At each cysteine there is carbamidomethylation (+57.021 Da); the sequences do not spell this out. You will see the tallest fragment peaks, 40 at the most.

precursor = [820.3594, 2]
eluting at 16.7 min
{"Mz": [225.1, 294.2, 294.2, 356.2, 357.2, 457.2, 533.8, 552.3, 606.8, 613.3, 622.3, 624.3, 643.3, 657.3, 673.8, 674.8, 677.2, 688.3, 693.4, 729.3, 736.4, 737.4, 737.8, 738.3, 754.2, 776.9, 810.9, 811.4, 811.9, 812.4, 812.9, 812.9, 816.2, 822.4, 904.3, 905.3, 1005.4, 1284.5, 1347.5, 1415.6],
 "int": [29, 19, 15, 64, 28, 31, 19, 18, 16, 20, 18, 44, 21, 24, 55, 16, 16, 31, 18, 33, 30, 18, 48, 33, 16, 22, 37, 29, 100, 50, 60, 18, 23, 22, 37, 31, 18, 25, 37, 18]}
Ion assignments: 356.2 [b3], 673.8 [b12 2+], 737.8 [b13 2+], 624.3 [b11 2+], 810.9 [precursor-H2O 2+], 904.3 [b8], 457.2 [b4], 688.3 [b6], 736.4 [y6], 225.1 [b2], 1284.5 [y11], 776.9 [y13 2+], 294.2 [y2], 1005.4 [b9], 1415.6 [y12], 737.4 [y6 isotope]
Interpretation: SHMTCATDTQNVKF, probability 99%
Modifications: only the fixed ones | Molecular formula: C67H106N20O24S2 | Monoisotopic mass: 1638.7130 Da | Precursor error: -5.4 ppm | Bonds covered: 10 of 13 | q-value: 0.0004 | Precursor neutral mass: 1638.704 Da | Residues the ladder does not order: C5-A6, T7-D8, Q10-N11

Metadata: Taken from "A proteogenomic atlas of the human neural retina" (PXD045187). The origin of the sample is Homo sapiens. Sample conditions: material: neural retina; clinical group: healthy (no visual impairment). Protease: chymotrypsin. What were the spectra measured on? timsTOF Pro 2. Fragment tolerance: 0.5 m/z.